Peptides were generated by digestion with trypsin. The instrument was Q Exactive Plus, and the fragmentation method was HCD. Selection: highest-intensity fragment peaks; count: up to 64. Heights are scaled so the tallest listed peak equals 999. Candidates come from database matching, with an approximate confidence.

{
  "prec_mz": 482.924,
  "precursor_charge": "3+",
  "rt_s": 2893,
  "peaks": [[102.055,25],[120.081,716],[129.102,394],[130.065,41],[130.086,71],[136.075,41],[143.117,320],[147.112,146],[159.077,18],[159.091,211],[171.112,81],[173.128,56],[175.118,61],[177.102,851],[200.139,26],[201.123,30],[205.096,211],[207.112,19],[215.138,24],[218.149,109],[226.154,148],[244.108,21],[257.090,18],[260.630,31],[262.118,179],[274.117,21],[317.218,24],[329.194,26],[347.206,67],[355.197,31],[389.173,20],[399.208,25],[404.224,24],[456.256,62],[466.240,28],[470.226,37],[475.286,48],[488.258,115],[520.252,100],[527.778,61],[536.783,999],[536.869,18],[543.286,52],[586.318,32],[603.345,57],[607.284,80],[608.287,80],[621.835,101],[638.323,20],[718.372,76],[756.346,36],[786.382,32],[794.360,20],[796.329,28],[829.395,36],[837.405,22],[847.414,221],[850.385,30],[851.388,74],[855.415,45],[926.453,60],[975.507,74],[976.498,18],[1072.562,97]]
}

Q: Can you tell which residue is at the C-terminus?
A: Lysine (K).

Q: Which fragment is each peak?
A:
m/z 147.112: y1 +K
m/z 218.149: y2 +A
m/z 317.218: y3 +V
m/z 475.286: y5 +GT
m/z 603.345: y6 +Q
m/z 718.372: y7 +D
m/z 847.414: y8 +E
m/z 975.507: y9 +K
m/z 488.258: y9++
m/z 1072.562: y10 +P
m/z 536.783: y10++
m/z 621.835: y12++ +GI
m/z 205.096: b2 +GF
m/z 262.118: b3 +G
m/z 129.102: y1-H2O
m/z 130.086: y1-NH3
m/z 200.139: y2-H2O
m/z 201.123: y2-NH3
m/z 586.318: y6-NH3
m/z 829.395: y8-H2O
m/z 527.778: y10-H2O++
m/z 244.108: b3-H2O
m/z 177.102: a2
m/z 143.117: int. GI-CO
m/z 159.077: int. GT
m/z 171.112: int. GI
m/z 226.154: int. PK
m/z 355.197: int. PKE
m/z 470.226: int. PKED
m/z 102.055: immonium E
m/z 120.081: immonium F

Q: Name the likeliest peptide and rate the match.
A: GFGIPKEDQGTVAK
Match confidence: very strong, 99%

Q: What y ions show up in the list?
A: y1, y2, y3, y5, y6, y7, y8, y9, y10 and y12.